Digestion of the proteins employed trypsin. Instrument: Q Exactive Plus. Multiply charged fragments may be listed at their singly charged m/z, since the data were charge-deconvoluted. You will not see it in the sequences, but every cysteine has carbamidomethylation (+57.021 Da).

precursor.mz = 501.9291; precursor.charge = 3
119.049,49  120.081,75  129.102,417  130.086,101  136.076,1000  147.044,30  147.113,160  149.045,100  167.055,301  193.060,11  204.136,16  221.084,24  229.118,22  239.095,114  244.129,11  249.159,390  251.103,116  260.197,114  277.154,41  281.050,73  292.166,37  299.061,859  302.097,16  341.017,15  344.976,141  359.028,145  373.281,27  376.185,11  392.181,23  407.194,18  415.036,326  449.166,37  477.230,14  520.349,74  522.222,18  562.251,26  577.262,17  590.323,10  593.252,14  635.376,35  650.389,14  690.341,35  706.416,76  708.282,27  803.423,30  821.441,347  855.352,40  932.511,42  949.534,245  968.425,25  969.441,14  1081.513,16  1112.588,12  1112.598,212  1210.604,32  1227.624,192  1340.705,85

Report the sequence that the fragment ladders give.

The precursor at m/z 501.9291 with charge 3+ has a neutral mass of 1502.765 Da.

From a start of water plus a proton (19.018), the y ions read from the C-terminal end:
y1 147.113: +128.095 = K
y2 260.197: +113.084 = L/I
y3 373.281: +113.084 = L/I
y4 520.349: +147.068 = F
y5 635.376: +115.027 = D
y6 706.416: +71.040 = A
y7 821.441: +115.025 = D
y8 949.534: +128.093 = K
y9 1112.598: +163.064 = Y
y10 1227.624: +115.026 = D
y11 1340.705: +113.081 = L/I
How far from the last y ion to MH+? 163.07 = Y

b series, reading in from the N-terminus, initial value a proton (1.007):
b2 277.154: +276.147 = a gap consistent with L/I + Y
b3 392.181: +115.027 = D

This spectrum was matched to YIDYKDADFLLK, which has a computed mass of 1502.766 Da. The masses do not tell L from I, so that choice is not read from the ladders.

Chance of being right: 0.99
Ion assignments:
| m/z | ion |
|---|---|
| 147.113 | y1 |
| 260.197 | y2 |
| 373.281 | y3 |
| 520.349 | y4 |
| 635.376 | y5 |
| 706.416 | y6 |
| 821.441 | y7 |
| 949.534 | y8 |
| 1112.598 | y9 |
| 1227.624 | y10 |
| 1340.705 | y11 |
| 277.154 | b2 |
| 392.181 | b3 |
| 129.102 | y1-H2O |
| 130.086 | y1-NH3 |
| 803.423 | y7-H2O |
| 932.511 | y8-NH3 |
| 1210.604 | y10-NH3 |
| 249.159 | a2 |
| 229.118 | int(ID) |
| 244.129 | int(KD) |
| 292.166 | int(YK) |
| 302.097 | int(DAD) |
| 376.185 | int(DFL) |
| 407.194 | int(DYK) |
| 449.166 | int(DADF) |
| 522.222 | int(DYKD) |
| 120.081 | F immonium |
| 136.076 | Y immonium |